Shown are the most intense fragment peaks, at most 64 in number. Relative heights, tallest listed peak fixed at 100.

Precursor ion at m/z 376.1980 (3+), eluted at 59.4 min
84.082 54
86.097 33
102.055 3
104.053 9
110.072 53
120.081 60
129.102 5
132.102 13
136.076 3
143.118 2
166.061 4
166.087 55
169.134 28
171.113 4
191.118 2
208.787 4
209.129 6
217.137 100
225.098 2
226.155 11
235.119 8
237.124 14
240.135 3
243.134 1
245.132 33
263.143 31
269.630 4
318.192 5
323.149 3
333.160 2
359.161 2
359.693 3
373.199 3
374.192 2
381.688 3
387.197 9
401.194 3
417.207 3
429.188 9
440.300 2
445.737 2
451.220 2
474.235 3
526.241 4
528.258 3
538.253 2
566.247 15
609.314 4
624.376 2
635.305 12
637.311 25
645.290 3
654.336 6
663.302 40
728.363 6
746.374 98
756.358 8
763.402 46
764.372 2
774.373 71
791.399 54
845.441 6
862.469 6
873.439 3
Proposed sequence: KPHSGFHVAF
Conf.: confident
Competing matches: none found
PTMs: none
Formula: C54H75N15O12
Error: +0.2 ppm
Bonds covered: 6 of 9
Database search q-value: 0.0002
Protein match: Calcium uptake protein 2, mitochondrial (MICU2, Q8IYU8)
Observed mass: 1125.572 Da
Stretches of unproven order: K1-P2, S4-F6
Fragment ions: y1 +F = 166.09; y2 +A = 237.12; y7 = 764.37; y8(2+) +H = 451.22; b2 +KP = 226.16; b6 = 654.34; b7 +H = 791.40; b8(2+) +V = 445.74; b2-NH3 = 209.13; b5-H2O(2+) = 245.13; b6-NH3 = 637.31; b7-NH3 = 774.37; b7-H2O(2+) = 387.20; b8-NH3 = 873.44; a7 = 763.40; internal-VA-CO = 143.12; internal-VA = 171.11; internal-HS = 225.10; internal-PH = 235.12; internal-HSGF = 429.19; internal-PHSGF = 526.24; internal-PHSGFH = 663.30; imm(K-NH3) = 84.08; imm(H) = 110.07; imm(F) = 120.08

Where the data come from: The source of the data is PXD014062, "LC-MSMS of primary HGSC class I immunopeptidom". The sample is from Homo sapiens. The sample: material: ovarian tumor tissue; clinical group: high-grade serous ovarian carcinoma; extract: MHC class I immunoprecipitated peptides (W6/32). The spectra come from peptides that were not subjected to protease digestion. Analysis was carried out on Q Exactive HF.